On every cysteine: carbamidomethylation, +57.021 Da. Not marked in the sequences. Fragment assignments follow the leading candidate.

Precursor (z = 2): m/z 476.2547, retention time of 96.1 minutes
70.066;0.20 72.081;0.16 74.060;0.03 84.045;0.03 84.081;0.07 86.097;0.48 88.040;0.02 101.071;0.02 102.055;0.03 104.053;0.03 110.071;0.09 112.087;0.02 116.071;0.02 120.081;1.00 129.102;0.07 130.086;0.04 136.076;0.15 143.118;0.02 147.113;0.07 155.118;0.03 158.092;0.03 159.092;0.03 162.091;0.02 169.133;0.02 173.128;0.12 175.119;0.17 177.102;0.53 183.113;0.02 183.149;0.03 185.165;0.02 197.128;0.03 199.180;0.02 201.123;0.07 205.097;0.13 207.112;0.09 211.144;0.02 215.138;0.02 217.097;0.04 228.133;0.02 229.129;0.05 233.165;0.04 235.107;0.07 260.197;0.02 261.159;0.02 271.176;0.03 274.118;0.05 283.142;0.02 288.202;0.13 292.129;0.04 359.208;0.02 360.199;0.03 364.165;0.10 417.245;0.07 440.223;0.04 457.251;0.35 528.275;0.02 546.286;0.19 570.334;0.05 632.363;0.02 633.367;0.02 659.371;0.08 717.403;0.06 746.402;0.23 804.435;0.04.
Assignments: y1 at 175.119, y4 at 360.199, y5 at 457.251, y5(2+) at 229.129, y6 at 570.334, y7 at 717.403, y7(2+) at 359.208, y8 at 804.435, b2 at 235.107, y1-NH3 at 158.092, y5-NH3 at 440.223, b2-H2O at 217.097, b3-H2O at 364.165, a2 at 207.112, int. LP-CO at 183.149, int. LP at 211.144, int. FL-CO at 233.165, int. FL at 261.159, int. PGGA at 283.142, Imm-P at 70.066, Imm-L/I at 86.097, Imm-R-NH3 at 112.087, Imm-F at 120.081
Candidates:
1. FSFLPGGAR | confident, 99%
Modified residues: none; Explained intensity: 51%; Observed mass: 950.495 Da

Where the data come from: Sample from Mus musculus. Experimental condition: genotype: wild type. The protease here was trypsin. Recorded with HCD fragmentation (instrument: Q Exactive Plus).